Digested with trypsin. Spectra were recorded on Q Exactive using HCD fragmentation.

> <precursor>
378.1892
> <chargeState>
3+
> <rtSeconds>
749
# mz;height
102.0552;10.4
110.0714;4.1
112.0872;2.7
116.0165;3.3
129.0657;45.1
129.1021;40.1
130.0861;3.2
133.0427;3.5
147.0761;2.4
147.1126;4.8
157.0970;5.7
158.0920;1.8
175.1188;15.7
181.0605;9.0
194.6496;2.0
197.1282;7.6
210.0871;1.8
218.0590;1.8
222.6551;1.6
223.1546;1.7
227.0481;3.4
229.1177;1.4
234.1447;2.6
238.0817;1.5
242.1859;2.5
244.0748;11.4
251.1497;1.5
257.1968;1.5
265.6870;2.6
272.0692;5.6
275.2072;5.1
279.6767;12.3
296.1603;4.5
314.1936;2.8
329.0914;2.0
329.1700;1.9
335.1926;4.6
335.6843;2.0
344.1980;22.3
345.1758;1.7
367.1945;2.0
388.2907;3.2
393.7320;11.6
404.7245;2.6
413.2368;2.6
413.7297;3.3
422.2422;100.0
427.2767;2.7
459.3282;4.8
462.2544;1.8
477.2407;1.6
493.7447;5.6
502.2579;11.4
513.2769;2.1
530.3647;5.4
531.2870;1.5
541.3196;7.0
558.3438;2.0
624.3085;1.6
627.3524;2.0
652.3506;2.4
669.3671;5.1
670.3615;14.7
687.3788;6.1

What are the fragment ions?
422.2422 = y7++, 129.1021 = GV-CO internal, 344.1980 = y5++, 175.1188 = y1+, 670.3615 = y5-NH3+, 279.6767 = y4++, 393.7320 = y6++, 502.2579 = y8++, 102.0552 = a1+, 541.3196 = y4-NH3+, 157.0970 = GV internal, 493.7447 = y8-NH3++, 272.0692 = b2-H2O+, 335.1926 = y5-H2O++, 133.0427 = imm. C(cam), 413.7297 = y7-NH3++, 314.1936 = y2-NH3+, 427.2767 = y3-NH3+, 112.0872 = imm. R-NH3, 413.2368 = y7-H2O++, 513.2769 = ENIR internal, 558.3438 = y4+, 329.0914 = b3-H2O+, 335.6843 = y5-NH3++, 158.0920 = y1-NH3+, 218.0590 = C(cam)G internal, 222.6551 = y3++, 229.1177 = VE internal

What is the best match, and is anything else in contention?
EC(cam)GVENIRR, almost certain, 99%

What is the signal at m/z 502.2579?
It is y8++ at m/z 502.2579: the last 8 residues (CGVENIRR), charge 2+.

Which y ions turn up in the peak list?
y1, y3, y4, y5, y6, y7 and y8.

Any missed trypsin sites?
Yes: after R8 (1 in all).

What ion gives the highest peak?
m/z: 422.2422 | Ion: y7++ | Description: the last 7 residues (GVENIRR), charge 2+